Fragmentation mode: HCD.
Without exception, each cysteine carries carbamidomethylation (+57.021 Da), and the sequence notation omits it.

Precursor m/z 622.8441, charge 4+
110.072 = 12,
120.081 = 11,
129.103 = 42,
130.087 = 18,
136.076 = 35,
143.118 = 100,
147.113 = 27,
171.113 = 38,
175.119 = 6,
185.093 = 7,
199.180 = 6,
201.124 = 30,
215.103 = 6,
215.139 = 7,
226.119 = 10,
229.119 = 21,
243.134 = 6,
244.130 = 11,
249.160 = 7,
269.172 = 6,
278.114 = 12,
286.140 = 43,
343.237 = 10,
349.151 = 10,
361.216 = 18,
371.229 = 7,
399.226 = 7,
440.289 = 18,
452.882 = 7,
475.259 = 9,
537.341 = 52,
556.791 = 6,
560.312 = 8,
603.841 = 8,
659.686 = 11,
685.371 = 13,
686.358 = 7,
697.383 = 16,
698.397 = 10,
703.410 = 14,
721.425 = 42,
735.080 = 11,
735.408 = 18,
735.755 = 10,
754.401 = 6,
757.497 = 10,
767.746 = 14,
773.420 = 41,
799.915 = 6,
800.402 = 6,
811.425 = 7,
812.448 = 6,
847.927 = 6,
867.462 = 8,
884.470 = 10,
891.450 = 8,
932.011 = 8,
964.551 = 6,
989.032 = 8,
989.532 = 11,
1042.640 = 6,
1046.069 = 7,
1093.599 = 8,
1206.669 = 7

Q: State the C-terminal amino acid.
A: The residue is lysine (K).

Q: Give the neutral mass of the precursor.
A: It comes to 2487.347 Da, via (m/z − 1.00728) × 4.

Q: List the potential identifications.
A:
1. AVDLLDKLNHYLEDKPSPPPVK: 99%

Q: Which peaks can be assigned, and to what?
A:
y(1): 147.113
y(3): 343.237
y(4): 440.289
y(5): 537.341
y(5)^2+: 269.172
y(7): 721.425
y(7)^2+: 361.216
y(9): 964.551
y(10): 1093.599
y(11): 1206.669
y(11)^2+: 603.841
y(12)^2+: 685.371
y(15)^2+: 867.462
y(17)^2+: 989.032
y(17)^3+: 659.686
y(18)^3+: 697.383
y(19)^3+: 735.080
y(20)^3+: 773.420
b(2): 171.113
b(3): 286.140
b(4): 399.226
b(10)^2+: 560.312
b(12)^2+: 698.397
b(15)^2+: 884.470
y(1)-H2O: 129.103
y(1)-NH3: 130.087
y(7)-H2O: 703.410
b(13)-NH3^2+: 754.401
b(14)-H2O^2+: 811.425
a(2): 143.118
a(4): 371.229
internal-PS: 185.093
internal-DL-CO: 201.124
internal-VD: 215.103
internal-LE-CO: 215.139
internal-DL: 229.119
internal-LE: 243.134
internal-DK: 244.130
immonium H: 110.072
immonium Y: 136.076
y(19)^3+ isotope: 735.408
y(17)^2+ isotope: 989.532

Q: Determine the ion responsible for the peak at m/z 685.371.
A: Peak at m/z 685.371, assigned y(12)^2+: the last 12 residues (YLEDKPSPPPVK), charge 2+.